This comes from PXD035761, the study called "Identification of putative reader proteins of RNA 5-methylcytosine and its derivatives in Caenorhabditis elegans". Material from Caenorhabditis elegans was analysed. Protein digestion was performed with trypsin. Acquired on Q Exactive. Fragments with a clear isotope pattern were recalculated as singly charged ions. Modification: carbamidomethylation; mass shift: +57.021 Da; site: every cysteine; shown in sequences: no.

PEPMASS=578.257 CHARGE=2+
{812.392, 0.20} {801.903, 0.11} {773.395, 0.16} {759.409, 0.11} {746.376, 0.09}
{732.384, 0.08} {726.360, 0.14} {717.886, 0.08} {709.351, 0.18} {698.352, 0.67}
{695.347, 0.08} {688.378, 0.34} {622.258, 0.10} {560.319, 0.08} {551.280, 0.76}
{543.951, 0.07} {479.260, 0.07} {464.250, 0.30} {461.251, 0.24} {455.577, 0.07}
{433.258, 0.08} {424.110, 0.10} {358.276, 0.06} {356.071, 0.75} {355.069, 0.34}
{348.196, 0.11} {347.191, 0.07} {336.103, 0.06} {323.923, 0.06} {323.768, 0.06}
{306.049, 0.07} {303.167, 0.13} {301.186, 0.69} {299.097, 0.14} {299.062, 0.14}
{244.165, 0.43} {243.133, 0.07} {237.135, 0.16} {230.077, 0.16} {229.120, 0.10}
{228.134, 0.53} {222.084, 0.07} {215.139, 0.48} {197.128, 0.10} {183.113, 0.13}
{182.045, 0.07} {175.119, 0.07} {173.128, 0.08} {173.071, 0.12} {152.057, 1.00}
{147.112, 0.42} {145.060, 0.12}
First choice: GGDNNFSYGPK (99%)
Monoisotopic mass: 1154.4993 Da | Intensity explained: 33% | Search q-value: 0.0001 | From protein: Mitochondrial glutamate carrier 1 (slc-25a18.1, Q93540) | Protein positions: 2-12 | Taxon: Caenorhabditis elegans | Neutral mass: 1154.499 Da | Order not shown by the fragments: G1-D3
Marked peaks: 147.112 = y1 | 230.077 = b3 | 244.165 = y2 | 301.186 = y3 | 464.250 = y4 | 551.280 = y5 | 698.352 = y6 | 812.392 = y7